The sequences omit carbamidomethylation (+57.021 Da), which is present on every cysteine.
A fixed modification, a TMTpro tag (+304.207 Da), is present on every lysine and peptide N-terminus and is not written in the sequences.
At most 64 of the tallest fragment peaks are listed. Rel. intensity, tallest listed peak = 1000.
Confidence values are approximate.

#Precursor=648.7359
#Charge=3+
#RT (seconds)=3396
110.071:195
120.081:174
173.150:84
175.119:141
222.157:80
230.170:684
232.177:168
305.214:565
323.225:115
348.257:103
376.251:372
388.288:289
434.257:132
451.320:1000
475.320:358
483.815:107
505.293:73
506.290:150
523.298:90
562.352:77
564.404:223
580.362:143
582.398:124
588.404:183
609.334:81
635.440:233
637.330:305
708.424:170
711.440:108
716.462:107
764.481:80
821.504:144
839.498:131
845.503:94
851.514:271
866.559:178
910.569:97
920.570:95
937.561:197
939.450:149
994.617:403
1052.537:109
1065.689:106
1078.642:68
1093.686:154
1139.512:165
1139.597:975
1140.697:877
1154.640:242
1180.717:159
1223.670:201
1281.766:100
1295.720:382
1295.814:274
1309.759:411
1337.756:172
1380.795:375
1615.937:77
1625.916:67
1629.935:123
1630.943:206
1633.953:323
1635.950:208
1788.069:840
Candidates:
1. KEQVSEAIK	98%
PTMs: only the fixed ones; Monoisotopic mass: 1943.1873 Da; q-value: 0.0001; Organism: Mus musculus; Order taken from the database: K1-E2
Peaks accounted for: intact tag at 305.214; y1 at 451.320; y2 at 564.404; y3 at 635.440; y4 at 764.481; y5 at 851.514; b2 at 866.559; b3 at 994.617; a4 at 1065.689; y7 at 1078.642; b4 at 1093.686; b5 at 1180.717; a6 at 1281.766; b6 at 1309.759; b7 at 1380.795

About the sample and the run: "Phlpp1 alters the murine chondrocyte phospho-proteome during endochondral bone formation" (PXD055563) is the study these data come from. Species: Mus musculus. Sample details: material: chondrocytes; extract: total protein (unenriched); fraction: 08. The sample was digested using trypsin. Analysis was carried out on Orbitrap Fusion Lumos.